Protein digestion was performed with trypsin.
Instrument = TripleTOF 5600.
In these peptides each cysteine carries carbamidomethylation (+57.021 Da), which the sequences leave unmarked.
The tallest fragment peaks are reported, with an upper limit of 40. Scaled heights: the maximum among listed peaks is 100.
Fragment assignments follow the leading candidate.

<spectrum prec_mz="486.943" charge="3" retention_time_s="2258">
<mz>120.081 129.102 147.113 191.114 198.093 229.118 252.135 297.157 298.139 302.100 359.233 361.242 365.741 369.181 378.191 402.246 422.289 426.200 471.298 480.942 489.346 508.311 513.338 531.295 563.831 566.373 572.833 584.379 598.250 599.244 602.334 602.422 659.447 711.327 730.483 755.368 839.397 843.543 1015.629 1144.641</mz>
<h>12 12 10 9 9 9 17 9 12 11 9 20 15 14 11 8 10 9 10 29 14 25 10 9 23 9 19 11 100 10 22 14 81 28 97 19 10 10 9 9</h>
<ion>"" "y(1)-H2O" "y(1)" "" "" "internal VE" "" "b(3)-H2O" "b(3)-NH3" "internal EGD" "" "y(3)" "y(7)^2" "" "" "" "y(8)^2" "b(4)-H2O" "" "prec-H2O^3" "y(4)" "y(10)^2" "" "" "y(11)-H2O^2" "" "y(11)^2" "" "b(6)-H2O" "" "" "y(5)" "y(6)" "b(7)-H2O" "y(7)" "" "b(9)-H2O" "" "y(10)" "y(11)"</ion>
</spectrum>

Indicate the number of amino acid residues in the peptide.
Peptide length = 14 residues.

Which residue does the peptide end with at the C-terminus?
Lysine, written K.

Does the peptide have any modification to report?
The answer is no.

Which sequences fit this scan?
QSVEGDIAGLKTLK, confident, 99%

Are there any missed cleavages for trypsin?
Cleavage was missed after K11, for a total of 1.